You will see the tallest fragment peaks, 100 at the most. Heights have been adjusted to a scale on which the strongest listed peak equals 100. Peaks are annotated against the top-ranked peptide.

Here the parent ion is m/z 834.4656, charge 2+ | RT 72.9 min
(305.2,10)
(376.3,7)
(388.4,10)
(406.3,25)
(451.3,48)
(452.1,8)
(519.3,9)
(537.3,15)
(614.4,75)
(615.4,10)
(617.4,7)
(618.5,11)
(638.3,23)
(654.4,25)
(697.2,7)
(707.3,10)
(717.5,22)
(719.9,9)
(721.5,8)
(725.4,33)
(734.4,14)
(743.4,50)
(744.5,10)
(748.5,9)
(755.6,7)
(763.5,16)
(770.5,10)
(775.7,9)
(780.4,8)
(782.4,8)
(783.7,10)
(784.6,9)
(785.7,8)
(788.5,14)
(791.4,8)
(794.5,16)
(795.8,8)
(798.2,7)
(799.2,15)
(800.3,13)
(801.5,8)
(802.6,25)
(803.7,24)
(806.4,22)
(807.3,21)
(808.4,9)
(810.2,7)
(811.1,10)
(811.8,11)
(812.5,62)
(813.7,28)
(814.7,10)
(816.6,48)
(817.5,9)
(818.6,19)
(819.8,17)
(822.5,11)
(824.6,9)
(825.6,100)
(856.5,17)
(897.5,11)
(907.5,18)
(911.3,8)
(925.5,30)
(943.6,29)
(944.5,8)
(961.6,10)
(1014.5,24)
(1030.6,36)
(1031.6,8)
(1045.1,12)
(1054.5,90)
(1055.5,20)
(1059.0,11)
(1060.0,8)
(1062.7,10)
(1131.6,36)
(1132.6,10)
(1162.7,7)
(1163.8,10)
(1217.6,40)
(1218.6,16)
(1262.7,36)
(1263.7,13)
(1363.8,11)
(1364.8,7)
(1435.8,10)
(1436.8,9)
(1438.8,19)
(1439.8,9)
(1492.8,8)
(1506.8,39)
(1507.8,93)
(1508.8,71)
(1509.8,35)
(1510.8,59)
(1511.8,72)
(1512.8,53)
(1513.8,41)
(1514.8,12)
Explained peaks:
mz,ion
825.6,precursor-H2O²⁺
1054.5,b7
614.4,y2
812.5,b5
743.4,y3
451.3,y1
1217.6,b8
1262.7,y8
1131.6,y7
1030.6,y6
725.4,b4
925.5,b6
943.6,y5
406.3,b1
638.3,b3
1055.5,b7 isotope
907.5,b6-H2O
856.5,y4
1218.6,b8 isotope
537.3,b2
1263.7,y8 isotope
897.5,a6
707.3,b4-H2O
615.4,y2 isotope
1132.6,y7 isotope
744.5,y3 isotope
519.3,b2-H2O
944.5,y5 isotope
1031.6,y6 isotope
Best match: (+304.21)-TMTSSLEYK(+304.21) (99%)
Mods: a TMTpro tag on the N-terminus and a TMTpro tag on K9
Calculated monoisotopic mass: 1666.9097 Da
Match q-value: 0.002
Order not shown by the fragments: none

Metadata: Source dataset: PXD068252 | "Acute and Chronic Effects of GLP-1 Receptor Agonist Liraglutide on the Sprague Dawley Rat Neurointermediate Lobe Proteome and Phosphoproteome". Sample species: Rattus norvegicus. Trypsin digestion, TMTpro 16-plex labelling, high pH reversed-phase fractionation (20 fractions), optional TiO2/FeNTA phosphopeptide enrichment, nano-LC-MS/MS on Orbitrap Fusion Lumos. Experimental condition: material: neurointermediate lobe of pituitary; strain: Sprague Dawley; fraction: 10. Proteins were digested with trypsin. The measurements used Orbitrap Fusion Lumos as the mass spectrometer and CID for fragmentation. Fragments were measured at unit resolution, so match them within 0.5 m/z.